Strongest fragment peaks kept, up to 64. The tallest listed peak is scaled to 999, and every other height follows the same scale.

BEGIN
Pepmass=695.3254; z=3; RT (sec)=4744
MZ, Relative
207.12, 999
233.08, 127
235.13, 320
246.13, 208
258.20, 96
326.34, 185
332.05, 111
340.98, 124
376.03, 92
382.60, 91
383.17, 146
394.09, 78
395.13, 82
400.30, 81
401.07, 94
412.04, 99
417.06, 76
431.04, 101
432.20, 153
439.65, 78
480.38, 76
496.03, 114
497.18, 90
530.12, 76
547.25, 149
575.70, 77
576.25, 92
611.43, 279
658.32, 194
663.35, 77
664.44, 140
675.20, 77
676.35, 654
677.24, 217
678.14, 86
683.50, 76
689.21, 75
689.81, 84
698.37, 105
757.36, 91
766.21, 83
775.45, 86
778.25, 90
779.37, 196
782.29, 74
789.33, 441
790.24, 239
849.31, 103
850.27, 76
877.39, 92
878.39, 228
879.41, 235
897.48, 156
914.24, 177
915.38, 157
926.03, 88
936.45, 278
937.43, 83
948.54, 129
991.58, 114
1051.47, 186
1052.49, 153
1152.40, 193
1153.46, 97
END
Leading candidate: SFPLDGNNSTDFIEDWVK - firm, 99%
Precursor mass error: +0.4 ppm
Bond coverage: 10 of 17
Measured neutral mass: 2082.954 Da
Order taken from the database: S1-F2, L4-S9, V17-K18
Explained peaks:
207.12: a2
235.13: b2
246.13: y2
332.05: b3
395.13: y6^2+
432.20: y3
547.25: y4
658.32: y5-H2O
676.35: y5
689.21: precursor-H2O^3+
789.33: y6
790.24: y6 isotope
877.39: y15^2+
936.45: y7
937.43: y7 isotope
1051.47: y8
1052.49: y8 isotope
1152.40: y9
1153.46: y9 isotope

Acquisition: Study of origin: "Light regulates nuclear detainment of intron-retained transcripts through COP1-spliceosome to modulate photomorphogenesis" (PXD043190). Sample source (organism): Arabidopsis thaliana. Proteolytic enzyme: trypsin. Instrument: Orbitrap Fusion; fragmentation: HCD. Low-resolution MS/MS; allow 0.5 m/z on fragment masses.